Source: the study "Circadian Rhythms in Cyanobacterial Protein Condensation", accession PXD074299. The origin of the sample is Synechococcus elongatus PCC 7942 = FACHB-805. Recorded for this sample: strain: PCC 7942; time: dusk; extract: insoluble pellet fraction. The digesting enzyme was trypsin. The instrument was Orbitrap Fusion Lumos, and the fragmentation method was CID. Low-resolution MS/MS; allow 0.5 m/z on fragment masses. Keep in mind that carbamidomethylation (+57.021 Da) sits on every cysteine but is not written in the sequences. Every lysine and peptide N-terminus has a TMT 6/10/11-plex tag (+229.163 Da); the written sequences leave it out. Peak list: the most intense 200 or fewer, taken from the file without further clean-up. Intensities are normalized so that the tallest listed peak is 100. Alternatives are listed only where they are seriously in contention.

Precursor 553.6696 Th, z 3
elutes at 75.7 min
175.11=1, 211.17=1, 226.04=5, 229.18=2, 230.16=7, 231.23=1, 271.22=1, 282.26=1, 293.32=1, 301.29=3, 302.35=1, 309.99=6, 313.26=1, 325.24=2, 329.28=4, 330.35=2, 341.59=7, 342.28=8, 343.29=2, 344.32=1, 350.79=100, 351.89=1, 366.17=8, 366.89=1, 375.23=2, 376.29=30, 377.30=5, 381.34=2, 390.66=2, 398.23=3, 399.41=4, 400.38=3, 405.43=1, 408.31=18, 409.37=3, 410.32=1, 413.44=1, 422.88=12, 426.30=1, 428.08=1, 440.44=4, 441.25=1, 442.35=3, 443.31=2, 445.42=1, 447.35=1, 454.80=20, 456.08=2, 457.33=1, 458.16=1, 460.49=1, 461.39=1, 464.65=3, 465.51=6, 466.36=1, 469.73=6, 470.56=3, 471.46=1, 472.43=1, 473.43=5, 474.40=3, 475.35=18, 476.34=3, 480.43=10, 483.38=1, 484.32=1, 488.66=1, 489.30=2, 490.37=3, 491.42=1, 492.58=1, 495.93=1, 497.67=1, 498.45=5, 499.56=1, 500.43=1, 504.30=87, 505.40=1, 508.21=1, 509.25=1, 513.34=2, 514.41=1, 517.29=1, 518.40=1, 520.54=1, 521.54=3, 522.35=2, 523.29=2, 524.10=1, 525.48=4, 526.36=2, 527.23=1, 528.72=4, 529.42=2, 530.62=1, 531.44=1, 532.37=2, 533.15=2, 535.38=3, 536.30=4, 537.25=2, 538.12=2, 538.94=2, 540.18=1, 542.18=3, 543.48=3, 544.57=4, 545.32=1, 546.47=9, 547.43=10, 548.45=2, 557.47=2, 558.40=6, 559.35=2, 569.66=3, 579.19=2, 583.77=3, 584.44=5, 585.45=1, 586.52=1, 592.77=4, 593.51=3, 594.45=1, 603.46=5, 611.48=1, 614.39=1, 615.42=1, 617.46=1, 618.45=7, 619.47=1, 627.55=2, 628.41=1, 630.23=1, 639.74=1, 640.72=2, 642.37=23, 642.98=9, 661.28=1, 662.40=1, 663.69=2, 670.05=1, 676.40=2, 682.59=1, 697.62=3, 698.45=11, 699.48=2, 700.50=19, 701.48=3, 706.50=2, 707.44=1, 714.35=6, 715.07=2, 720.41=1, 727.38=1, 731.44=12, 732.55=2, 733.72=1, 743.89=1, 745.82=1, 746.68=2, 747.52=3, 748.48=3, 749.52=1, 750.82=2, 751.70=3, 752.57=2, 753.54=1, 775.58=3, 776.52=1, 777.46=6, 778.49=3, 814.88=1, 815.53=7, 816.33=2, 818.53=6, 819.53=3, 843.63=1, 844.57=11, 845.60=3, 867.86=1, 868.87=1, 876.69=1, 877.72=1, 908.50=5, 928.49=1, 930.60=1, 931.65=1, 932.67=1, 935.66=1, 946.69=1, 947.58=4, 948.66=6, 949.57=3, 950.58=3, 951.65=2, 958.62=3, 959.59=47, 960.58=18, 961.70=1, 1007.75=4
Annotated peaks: y1 +K (376.29); y2 +V (475.35); y3 +Q (603.46); y4 +P (700.50); y4^2 (350.79); y5 +D (815.53); y5^2 (408.31); b2 +M[Oxidation]L (490.37); b3 +Q (618.45); b4 +L (731.44); b4^2 (366.17); b5 +L (844.57); b5^2 (422.88); b6 +D (959.59); b6^2 (480.43); b9^2 or y9^2 (642.37); y2 iso1 (476.34); b2 iso1 (491.42); b3 iso1 (619.47); y4 iso1 (701.48); b4 iso1 (732.55); y5 iso1 (816.33); b5 iso1 (845.60); b6 iso1 (960.58)
Call: M[Oxidation]LQLLDPQVK (99%)
Modified residues: oxidation on M1
Elemental formula: C69[13C]8H133N15[15N]2O20S
Calculated monoisotopic mass: 1657.9843 Da
Neutral mass: 1657.987 Da